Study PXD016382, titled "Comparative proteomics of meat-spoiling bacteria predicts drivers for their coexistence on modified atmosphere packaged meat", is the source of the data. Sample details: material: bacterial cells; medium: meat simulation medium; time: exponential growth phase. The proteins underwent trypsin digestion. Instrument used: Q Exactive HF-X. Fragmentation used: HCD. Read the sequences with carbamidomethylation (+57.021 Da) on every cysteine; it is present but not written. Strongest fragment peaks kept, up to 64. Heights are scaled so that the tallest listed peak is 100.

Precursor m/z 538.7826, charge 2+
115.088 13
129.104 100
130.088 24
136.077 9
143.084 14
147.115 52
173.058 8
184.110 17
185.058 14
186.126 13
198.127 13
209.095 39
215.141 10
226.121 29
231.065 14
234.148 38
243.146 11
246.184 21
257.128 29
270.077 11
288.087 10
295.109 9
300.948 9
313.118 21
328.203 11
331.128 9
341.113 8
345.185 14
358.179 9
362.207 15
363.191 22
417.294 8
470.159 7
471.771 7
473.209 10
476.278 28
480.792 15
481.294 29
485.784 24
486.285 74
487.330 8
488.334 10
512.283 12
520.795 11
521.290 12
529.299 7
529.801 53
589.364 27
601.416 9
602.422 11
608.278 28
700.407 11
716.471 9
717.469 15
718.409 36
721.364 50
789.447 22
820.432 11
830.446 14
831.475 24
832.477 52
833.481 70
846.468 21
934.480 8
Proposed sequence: AANVLMDSGAK, probability 99%
Modified residues: none
Monoisotopic mass: 1075.5332 Da
Mass error: +16.2 ppm
Bond coverage: 6 of 10
Taxon: Carnobacterium maltaromaticum
Observed mass: 1075.551 Da
Labelled peaks:
115.088 13 a2
129.104 100 y1-H2O
130.088 24 y1-NH3
136.077 9 unknown
143.084 14 b2
147.115 52 y1
173.058 8 unknown
184.110 17 unknown
185.058 14 unknown
186.126 13 unknown
198.127 13 unknown
209.095 39 unknown
215.141 10 unknown
226.121 29 unknown
231.065 14 unknown
234.148 38 unknown
243.146 11 unknown
246.184 21 unknown
257.128 29 b3
270.077 11 unknown
288.087 10 unknown
295.109 9 unknown
300.948 9 unknown
313.118 21 unknown
328.203 11 unknown
331.128 9 unknown
341.113 8 unknown
345.185 14 y4-NH3
358.179 9 unknown
362.207 15 y4
363.191 22 unknown
417.294 8 unknown
470.159 7 unknown
471.771 7 unknown
473.209 10 unknown
476.278 28 unknown
480.792 15 unknown
481.294 29 unknown
485.784 24 unknown
486.285 74 unknown
487.330 8 unknown
488.334 10 unknown
512.283 12 unknown
520.795 11 unknown
521.290 12 unknown
529.299 7 unknown
529.801 53 unknown
589.364 27 unknown
601.416 9 unknown
602.422 11 unknown
608.278 28 y6
700.407 11 unknown
716.471 9 unknown
717.469 15 unknown
718.409 36 unknown
721.364 50 y7
789.447 22 unknown
820.432 11 y8
830.446 14 unknown
831.475 24 unknown
832.477 52 unknown
833.481 70 unknown
846.468 21 unknown
934.480 8 y9
Looks chimeric with: DNGAEIIESK, charge 2, m/z 538.27; its peaks: y2 234.148, y3 363.191, y4 476.278, y5 589.364, y6 718.409, y7 789.447, y8 846.468